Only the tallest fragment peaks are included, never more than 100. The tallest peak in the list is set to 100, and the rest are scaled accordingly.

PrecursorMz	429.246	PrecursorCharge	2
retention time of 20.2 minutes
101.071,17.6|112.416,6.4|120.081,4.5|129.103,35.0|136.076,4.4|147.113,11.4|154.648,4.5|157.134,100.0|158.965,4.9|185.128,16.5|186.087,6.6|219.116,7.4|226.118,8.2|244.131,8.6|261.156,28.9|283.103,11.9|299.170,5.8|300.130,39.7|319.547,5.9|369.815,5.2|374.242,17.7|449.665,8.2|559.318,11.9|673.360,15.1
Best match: ALNGQINK (confidence 99%)
Formula: C36H64N12O12; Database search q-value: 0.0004; From protein: Ferritin (TPE_0821, S5ZL64); Location: 9-16; Observed mass: 856.477 Da; Stretches of unproven order: A1-L2, G4-Q5
What each peak is:
ion	m/z
a2	157.134
int(NGQ)	300.130
y1-H2O	129.103
y2	261.156
y3	374.242
immonium Q	101.071
b2	185.128
y6	673.360
y5	559.318
y1	147.113
y2-NH3	244.131
int(GQ)	186.087
b3	299.170

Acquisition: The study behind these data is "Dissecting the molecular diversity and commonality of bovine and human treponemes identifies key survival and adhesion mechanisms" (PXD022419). The sample: organism: Treponema pedis; material: cell pellet. The protein sample was treated with trypsin for digestion. Measurements were performed with Q Exactive as the instrument.